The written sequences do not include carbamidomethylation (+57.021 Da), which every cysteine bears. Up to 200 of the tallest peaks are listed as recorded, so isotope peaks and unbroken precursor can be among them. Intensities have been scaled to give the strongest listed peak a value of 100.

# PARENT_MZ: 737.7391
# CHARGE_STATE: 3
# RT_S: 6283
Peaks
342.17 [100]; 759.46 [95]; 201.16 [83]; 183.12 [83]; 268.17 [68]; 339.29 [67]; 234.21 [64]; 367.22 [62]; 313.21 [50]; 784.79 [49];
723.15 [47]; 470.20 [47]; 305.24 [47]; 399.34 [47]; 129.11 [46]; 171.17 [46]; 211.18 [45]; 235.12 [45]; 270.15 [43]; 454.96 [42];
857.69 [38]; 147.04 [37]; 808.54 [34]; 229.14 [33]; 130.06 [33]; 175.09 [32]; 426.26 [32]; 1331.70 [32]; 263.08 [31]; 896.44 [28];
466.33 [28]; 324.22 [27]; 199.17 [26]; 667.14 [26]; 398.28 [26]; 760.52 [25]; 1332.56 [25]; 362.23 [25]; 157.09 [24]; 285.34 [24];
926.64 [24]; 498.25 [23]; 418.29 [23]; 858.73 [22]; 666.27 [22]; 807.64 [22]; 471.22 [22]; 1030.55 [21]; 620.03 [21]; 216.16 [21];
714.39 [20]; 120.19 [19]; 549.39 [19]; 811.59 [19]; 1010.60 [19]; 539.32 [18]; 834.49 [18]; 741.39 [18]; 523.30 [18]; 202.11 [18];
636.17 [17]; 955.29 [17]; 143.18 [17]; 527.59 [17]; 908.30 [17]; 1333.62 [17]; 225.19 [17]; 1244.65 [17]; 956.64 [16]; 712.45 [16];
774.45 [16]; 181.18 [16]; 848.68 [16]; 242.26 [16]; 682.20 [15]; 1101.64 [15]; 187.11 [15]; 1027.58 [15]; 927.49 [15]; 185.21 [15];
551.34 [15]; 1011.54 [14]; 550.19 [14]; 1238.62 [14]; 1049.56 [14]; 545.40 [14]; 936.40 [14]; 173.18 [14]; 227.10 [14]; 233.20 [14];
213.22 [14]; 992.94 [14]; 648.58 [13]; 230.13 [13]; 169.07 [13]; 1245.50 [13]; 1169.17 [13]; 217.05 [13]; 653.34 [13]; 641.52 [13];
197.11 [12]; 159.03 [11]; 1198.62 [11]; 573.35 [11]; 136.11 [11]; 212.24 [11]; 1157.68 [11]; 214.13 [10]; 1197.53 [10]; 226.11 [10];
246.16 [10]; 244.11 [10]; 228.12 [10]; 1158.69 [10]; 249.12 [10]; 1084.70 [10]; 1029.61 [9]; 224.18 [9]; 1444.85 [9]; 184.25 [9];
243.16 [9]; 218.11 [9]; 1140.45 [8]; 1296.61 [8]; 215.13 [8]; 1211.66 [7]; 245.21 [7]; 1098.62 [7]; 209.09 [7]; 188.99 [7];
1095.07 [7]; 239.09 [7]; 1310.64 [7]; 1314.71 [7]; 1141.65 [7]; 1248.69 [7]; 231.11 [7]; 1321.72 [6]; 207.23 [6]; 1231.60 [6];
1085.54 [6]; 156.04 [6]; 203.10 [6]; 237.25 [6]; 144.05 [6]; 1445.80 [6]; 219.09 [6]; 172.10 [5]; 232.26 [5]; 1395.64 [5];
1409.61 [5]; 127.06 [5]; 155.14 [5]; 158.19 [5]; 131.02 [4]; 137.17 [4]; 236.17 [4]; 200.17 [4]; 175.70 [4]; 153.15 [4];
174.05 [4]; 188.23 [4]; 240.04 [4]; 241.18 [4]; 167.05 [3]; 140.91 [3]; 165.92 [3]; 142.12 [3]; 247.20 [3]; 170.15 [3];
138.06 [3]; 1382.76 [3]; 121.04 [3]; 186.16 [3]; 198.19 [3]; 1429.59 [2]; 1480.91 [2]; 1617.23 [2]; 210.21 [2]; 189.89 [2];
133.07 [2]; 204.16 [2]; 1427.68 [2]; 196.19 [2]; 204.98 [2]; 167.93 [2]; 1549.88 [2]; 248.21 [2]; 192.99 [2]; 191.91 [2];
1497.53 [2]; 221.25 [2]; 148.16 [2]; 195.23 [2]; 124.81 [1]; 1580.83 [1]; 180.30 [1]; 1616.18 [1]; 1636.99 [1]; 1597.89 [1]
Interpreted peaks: y1 147.04 | y2 234.21 | y3 305.24 | y3++ 153.15 | y4 418.29 | y5 549.39 | y7 759.46 | y8 896.44 | y9 1010.60 | y10 1157.68 | y11 1244.65 | y12 1331.70 | y13 1444.85 | y13++ 723.15 | y16++ 857.69 | b2 229.14 | b3 342.17 | b4 399.34 | b5 498.25 | b15 1549.88 | y1-H2O 129.11 | y2-H2O 216.16 | y12-NH3 1314.71 | b3-H2O 324.22 | a2 201.16 | Imm-F 120.19 | y7 iso1 760.52 | y9 iso1 1011.54 | y10 iso1 1158.69 | y11 iso1 1245.50 | y12 iso1 1332.56 | y13 iso1 1445.80
Suggested sequence: MPLGVVGILSSFNHPLMIASK, 0.99
PTMs: none; Molecular formula: C101H167N25O26S2; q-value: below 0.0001; Organism: Mycolicibacterium smegmatis; Measured neutral mass: 2210.195 Da

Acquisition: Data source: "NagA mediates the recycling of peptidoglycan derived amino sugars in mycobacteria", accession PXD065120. The sample derives from Mycolicibacterium smegmatis. Digest: trypsin. Instrument used: Orbitrap Fusion. Fragments were measured at unit resolution, so match them within 0.5 m/z.